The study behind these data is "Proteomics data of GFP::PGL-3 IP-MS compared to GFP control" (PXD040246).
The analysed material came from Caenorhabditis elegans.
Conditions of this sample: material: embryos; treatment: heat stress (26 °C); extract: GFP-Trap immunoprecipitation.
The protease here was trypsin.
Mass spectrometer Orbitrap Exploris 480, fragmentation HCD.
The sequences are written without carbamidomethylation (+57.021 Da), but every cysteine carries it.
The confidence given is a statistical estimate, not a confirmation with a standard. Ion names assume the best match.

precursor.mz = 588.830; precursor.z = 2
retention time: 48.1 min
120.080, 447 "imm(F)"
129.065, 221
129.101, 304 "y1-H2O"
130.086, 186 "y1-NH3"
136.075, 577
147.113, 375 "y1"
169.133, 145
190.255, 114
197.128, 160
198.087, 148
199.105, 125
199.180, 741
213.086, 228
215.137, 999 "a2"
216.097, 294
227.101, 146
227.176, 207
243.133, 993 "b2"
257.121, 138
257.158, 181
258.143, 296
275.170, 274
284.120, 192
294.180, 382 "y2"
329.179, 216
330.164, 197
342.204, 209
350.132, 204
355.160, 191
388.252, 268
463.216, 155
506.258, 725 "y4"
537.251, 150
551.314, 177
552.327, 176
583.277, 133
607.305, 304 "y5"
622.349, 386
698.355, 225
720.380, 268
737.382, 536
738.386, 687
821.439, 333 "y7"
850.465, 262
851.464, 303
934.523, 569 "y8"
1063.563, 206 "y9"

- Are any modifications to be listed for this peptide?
  No, nothing to report.

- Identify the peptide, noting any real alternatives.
  IELTITPDFK, 99%

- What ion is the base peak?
  That's a2 at m/z 215.137, in other words the first 2 residues (IE), charge 1+, minus CO.

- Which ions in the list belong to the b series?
  b2.

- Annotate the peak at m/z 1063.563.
  m/z 1063.563 is assigned as y9, that is, the last 9 residues (ELTITPDFK), charge 1+.